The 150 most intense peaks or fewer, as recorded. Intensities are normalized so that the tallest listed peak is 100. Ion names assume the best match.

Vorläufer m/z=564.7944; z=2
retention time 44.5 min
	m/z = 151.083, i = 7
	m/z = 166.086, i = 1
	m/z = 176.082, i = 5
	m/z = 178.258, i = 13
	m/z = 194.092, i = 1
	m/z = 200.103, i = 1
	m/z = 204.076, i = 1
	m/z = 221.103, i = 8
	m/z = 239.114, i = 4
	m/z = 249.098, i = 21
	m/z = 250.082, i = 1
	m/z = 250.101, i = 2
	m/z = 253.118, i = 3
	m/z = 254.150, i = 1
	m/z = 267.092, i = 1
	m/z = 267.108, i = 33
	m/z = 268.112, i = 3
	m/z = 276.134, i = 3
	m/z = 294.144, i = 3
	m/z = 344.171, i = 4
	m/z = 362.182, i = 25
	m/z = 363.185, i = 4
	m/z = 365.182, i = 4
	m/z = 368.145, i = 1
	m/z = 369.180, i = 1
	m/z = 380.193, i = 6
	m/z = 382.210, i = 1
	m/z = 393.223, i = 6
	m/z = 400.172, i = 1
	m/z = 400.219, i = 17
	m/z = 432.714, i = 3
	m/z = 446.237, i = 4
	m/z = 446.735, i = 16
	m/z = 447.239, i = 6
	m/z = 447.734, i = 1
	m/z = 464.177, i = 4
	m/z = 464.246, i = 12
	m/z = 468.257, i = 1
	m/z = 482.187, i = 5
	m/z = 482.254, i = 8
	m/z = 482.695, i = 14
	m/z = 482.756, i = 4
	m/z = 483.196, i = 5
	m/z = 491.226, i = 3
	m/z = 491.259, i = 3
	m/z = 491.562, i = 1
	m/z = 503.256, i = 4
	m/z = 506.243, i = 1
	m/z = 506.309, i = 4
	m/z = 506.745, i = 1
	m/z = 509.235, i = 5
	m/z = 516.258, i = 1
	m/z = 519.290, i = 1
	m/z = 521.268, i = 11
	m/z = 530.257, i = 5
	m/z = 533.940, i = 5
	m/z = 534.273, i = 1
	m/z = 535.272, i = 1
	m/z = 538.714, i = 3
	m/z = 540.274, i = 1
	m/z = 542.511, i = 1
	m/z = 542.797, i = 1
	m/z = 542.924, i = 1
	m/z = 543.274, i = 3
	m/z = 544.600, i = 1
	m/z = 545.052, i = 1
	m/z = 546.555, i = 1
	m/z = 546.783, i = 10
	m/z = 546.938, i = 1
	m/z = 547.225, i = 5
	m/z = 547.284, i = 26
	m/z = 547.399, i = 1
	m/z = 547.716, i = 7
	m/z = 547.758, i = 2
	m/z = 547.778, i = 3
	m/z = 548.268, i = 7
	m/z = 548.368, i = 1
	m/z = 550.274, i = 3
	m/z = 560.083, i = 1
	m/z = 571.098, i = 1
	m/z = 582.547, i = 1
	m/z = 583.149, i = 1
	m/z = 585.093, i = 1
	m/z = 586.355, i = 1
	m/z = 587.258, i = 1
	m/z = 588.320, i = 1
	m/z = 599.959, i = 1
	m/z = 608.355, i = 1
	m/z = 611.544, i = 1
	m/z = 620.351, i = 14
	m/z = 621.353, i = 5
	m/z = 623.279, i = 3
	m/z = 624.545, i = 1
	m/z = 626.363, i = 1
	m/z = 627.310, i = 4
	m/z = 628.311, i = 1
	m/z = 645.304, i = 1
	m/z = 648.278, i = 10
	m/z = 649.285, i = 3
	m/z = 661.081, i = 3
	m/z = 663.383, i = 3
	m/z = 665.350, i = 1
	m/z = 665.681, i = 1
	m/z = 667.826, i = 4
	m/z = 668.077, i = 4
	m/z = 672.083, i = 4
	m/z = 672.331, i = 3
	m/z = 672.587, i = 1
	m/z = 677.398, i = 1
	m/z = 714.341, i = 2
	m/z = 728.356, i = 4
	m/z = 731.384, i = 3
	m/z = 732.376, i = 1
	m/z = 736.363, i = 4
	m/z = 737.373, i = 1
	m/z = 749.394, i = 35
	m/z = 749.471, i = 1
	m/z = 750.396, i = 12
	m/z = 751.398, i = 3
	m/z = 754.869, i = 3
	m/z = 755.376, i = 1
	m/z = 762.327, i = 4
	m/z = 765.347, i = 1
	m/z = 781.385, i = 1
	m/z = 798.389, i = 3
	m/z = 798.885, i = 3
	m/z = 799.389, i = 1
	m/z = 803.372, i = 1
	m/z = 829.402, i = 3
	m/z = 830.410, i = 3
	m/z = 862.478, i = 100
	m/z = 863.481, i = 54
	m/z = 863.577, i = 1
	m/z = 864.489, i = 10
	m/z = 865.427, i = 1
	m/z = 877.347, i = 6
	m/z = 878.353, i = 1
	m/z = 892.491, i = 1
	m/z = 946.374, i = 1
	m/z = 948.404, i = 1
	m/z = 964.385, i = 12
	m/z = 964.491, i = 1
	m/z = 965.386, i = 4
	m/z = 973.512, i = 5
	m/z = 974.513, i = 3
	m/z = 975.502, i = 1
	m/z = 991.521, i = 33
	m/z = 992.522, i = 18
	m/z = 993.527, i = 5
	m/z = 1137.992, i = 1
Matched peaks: y1 (166.086); a2 (239.114); b2-H2O (249.098); b2-H2O isotope (250.101); b2 (267.108); b2 isotope (268.112); b3-H2O (362.182); b3-H2O isotope (363.185); b3 (380.193); y3 (393.223); b7(2+) (446.735); b7(2+) isotope (447.239); b8(2+) (482.254); b8(2+) isotope (482.756); b4-H2O (491.226); y4 (506.309); b4 (509.235); y5 (620.351); y5 isotope (621.353); b5 (623.279); y6-H2O (731.384); b6 (736.363); y6 (749.394); y6 isotope (750.396); y6 2nd isotope (751.398); y7 (862.478); y7 isotope (863.481); y7 2nd isotope (864.489); y8-H2O (973.512); y8-H2O isotope (974.513); y8 (991.521); y8 isotope (992.522); y8 2nd isotope (993.527)
Best candidate: HEIENLRAF
Estimated probability: 99%
Modifications: none
Theoretical neutral mass: 1127.5724 Da
Mass error: +1.7 ppm
Share of listed intensity explained: 56%
Cleavages seen: 8 of 8
Protein: Inverted formin-2 (INF2, Q27J81)
Organism: Homo sapiens
Measured neutral mass: 1127.574 Da
Stretches of unproven order: none

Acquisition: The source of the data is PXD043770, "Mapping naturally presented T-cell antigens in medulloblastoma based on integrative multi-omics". The sample was prepared from Homo sapiens. Sample conditions: material: brain tumor tissue; clinical group: medulloblastoma; extract: HLA class I immunoprecipitation (W6/32). No enzymatic digestion preceded the measurement of these peptides. MS instrument: Orbitrap Fusion Lumos | fragmentation: CID.